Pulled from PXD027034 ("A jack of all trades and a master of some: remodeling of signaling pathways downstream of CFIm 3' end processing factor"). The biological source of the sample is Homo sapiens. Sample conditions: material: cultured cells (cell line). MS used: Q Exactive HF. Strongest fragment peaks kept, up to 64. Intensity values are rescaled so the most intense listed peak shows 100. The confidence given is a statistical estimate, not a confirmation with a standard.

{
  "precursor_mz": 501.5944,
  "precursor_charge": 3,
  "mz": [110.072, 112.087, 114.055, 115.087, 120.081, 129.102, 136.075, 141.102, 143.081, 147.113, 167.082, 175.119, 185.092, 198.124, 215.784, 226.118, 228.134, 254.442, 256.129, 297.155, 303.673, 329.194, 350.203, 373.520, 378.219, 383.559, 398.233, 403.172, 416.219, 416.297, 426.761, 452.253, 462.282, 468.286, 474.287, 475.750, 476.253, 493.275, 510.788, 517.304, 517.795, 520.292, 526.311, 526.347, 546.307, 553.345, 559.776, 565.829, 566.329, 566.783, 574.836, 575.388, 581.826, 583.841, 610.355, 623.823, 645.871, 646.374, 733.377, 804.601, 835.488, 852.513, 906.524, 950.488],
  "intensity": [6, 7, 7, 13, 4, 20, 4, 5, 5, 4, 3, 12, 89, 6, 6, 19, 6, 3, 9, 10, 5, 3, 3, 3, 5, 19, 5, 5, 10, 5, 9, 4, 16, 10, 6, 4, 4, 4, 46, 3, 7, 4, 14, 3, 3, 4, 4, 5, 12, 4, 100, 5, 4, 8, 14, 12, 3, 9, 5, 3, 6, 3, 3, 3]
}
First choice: unknown